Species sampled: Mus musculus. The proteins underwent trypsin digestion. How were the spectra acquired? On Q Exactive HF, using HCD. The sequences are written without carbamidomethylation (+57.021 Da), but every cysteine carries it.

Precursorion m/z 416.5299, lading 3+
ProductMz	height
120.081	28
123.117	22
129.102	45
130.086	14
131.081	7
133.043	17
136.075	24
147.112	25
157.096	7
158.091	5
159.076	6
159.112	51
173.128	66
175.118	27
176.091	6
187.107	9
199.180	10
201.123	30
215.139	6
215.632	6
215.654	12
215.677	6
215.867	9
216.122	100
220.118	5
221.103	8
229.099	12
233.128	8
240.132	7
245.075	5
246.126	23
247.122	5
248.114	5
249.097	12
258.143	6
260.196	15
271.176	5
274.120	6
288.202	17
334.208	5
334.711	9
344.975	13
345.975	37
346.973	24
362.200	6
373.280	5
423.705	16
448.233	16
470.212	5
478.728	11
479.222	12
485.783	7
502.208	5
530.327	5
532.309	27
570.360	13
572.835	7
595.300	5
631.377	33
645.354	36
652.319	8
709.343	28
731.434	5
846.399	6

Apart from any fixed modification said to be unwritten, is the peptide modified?
No reportable modification.

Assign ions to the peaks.
120.081: Imm-F
133.043: a1
158.091: y1-NH3
175.118: y1
246.126: a2
271.176: y2-NH3
274.120: b2
288.202: y2
423.705: y7(2+)
448.233: y3
479.222: y8-NH3(2+)
595.300: y4
652.319: y5
709.343: y6
846.399: y7

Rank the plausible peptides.
1) CLQHGGFCLR (99%)

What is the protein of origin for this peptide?
Beta-defensin 1 (Defb1, P56386), residues 37 to 46.